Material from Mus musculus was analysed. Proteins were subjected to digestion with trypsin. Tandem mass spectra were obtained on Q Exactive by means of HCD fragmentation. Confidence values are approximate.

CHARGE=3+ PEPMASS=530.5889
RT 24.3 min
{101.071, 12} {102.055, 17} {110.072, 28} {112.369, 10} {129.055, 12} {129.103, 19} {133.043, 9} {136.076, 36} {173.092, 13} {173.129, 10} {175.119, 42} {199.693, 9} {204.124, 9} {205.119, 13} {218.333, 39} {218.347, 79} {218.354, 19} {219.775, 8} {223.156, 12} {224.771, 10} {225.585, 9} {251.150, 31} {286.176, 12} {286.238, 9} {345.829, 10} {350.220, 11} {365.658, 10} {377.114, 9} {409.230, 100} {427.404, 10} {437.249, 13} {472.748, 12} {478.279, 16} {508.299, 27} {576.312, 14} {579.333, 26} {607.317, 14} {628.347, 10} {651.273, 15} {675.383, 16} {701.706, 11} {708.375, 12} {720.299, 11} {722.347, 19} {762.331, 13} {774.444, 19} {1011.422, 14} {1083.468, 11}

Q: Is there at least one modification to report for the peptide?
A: Yes. Present: carbamidomethylation on C7.

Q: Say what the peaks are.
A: 175.119 = y1+ +R | 409.230 = y3+ +PH | 205.119 = y3++ | 508.299 = y4+ +V | 579.333 = y5+ +A | 708.375 = y6+ +E | 251.150 = b2+ +HL | 350.220 = b3+ +V | 478.279 = b4+ +Q | 607.317 = b5+ +E | 722.347 = b6+ +D | 1011.422 = b8+ +C[Carbamidomethyl]E | 223.156 = a2+ | 101.071 = imm Q | 102.055 = imm E | 110.072 = imm H | 133.043 = imm C(cam)

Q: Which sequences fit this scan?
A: HLVQEDC[Carbamidomethyl]EAVPHR
Probability: 0.99
Alternative assignments: none in contention